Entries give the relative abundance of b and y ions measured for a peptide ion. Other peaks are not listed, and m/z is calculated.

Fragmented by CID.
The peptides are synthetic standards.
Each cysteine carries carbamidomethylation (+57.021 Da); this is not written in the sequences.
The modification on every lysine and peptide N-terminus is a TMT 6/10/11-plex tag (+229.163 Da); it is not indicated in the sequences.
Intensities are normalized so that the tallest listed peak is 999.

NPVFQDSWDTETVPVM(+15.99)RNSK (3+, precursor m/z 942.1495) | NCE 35
344.213 500 b1
540.334 500 b3
687.403 250 b4
753.911 999 y11²⁺
815.461 250 b5
930.488 500 b6
1076.608 500 y7
1241.118 500 y19²⁺
1318.627 500 b9

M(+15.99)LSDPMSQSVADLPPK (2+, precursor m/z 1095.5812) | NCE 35
376.276 318 y1
377.206 45 b1
473.328 151 y2
490.290 15 b2
570.381 999 y3
577.322 30 b3
683.465 772 y4
692.349 484 b4
798.492 106 y5
869.529 136 y6
920.442 61 b6
968.598 30 y7
1007.474 30 b7
1055.630 106 y8
1135.532 45 b8
1183.688 30 y9
1222.565 45 b9
1270.720 61 y10
1321.633 76 b10
1392.670 76 b11
1498.814 681 y12
1507.697 500 b12
1613.841 30 y13
1620.781 530 b13
1700.873 30 y14
1717.834 15 b14
1813.957 30 y15
1814.887 15 b15

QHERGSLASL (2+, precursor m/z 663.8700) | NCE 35
219.134 30 y2
358.229 270 b1
416.730 10 y8²⁺
419.230 50 b5²⁺
462.746 120 b6²⁺
485.259 30 y9²⁺
490.287 30 y5
495.288 190 b2
519.288 290 b7²⁺
547.309 40 y6
554.807 679 b8²⁺
598.323 999 b9²⁺
624.330 340 b3
703.410 310 y7
780.431 80 b4
832.452 130 y8
837.453 10 b5
924.485 30 b6
969.511 410 y9
1037.569 40 b7
1108.606 60 b8

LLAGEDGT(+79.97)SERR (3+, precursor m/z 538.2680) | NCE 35
166.114 430 y2²⁺
175.119 90 y1
230.635 100 y3²⁺
274.151 589 y4²⁺
331.220 80 y2
343.254 60 b1
364.658 40 y5²⁺
393.169 380 y6²⁺
450.682 290 y7²⁺
456.338 130 b2
460.263 90 y3
515.203 80 y8²⁺
527.375 380 b3
547.295 90 y4
579.233 20 y10²⁺
584.397 80 b4
635.775 250 y11²⁺
713.440 430 b5
719.842 190 b11²⁺
728.309 190 y5
785.330 50 y6
828.466 999 b6
885.488 40 b7
900.357 20 y7
1066.502 20 b8
1282.577 120 b10

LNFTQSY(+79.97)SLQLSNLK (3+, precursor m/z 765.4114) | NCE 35
343.254 81 b1
345.721 35 y4²⁺
376.276 651 y1
402.263 23 y5²⁺
457.297 105 b2
466.292 58 y6²⁺
489.360 349 y2
566.350 70 y8²⁺
603.403 256 y3
604.366 174 b3
687.865 93 y9²⁺
690.435 465 y4
705.413 81 b4
731.381 186 y10²⁺
795.411 81 y11²⁺
803.519 999 y5
833.472 128 b5
845.934 23 y12²⁺
919.469 46 y13²⁺
920.504 35 b6
931.577 105 y6
976.490 35 y14²⁺
1044.661 35 y7
1131.693 12 y8
1163.534 58 b7
1250.566 35 b8
1363.650 58 b9
1374.723 81 y9
1491.708 12 b10

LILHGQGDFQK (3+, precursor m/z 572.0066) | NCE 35
343.254 71 b1
353.744 171 b4²⁺
376.276 956 y1
382.255 143 b5²⁺
446.284 271 b6²⁺
456.338 328 b2
474.795 157 b7²⁺
476.258 14 y6²⁺
504.334 428 y2
532.309 999 b8²⁺
605.843 214 b9²⁺
629.841 29 y9²⁺
651.403 442 y3
669.872 185 b10²⁺
686.383 29 y10²⁺
706.481 314 b4
763.503 86 b5
766.430 128 y4
823.451 342 y5
951.510 29 y6
1008.531 86 y7

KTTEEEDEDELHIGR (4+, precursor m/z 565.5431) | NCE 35
175.119 30 y1
232.140 120 y2
241.645 190 y4²⁺
280.484 10 y7³⁺
294.218 10 b1²⁺
298.187 150 y5²⁺
345.224 360 y3
362.709 90 y6²⁺
395.265 40 b3²⁺
420.222 120 y7²⁺
447.869 30 y11³⁺
459.787 100 b4²⁺
482.283 589 y4
484.743 170 y8²⁺
490.883 10 y12³⁺
524.308 140 b5²⁺
542.257 60 y9²⁺
558.248 20 y14³⁺
587.428 20 b1
588.829 220 b6²⁺
595.367 170 y5
606.778 20 y10²⁺
638.983 280 b12³⁺
646.343 490 b7²⁺
671.299 50 y11²⁺
676.677 40 b13³⁺
695.684 70 b14³⁺
710.864 330 b8²⁺
724.410 70 y6
735.821 40 y12²⁺
768.378 879 b9²⁺
832.899 999 b10²⁺
839.437 50 y7
889.441 370 b11²⁺
968.480 10 y8

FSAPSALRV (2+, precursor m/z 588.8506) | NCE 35
229.658 250 y4²⁺
274.187 20 y2
377.239 240 b1
387.271 150 y3
400.735 10 y8²⁺
458.309 30 y4
464.271 170 b2
530.311 999 b8²⁺
535.308 380 b3
545.341 20 y5
632.361 10 b4
642.393 350 y6
713.430 140 y7
719.393 160 b5
790.430 460 b6
800.462 529 y8
903.514 260 b7

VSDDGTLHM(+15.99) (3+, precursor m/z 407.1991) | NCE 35
166.053 200 y1
208.602 67 y3²⁺
259.126 67 y4²⁺
287.636 133 y5²⁺
303.112 200 y2
329.239 67 b1
345.150 133 y6²⁺
416.271 999 b2
517.244 200 y4
527.772 533 b8²⁺
531.298 200 b3
574.265 466 y5
646.325 133 b4

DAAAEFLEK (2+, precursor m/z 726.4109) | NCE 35
345.197 649 b1
376.276 180 y1
416.234 70 b2
487.271 80 b3
505.318 90 y2
558.308 90 b4
618.402 70 y3
687.351 140 b5
765.471 150 y4
834.419 80 b6
894.513 90 y5
947.504 80 b7
965.551 100 y6
1036.588 80 y7
1076.546 160 b8
1107.625 999 y8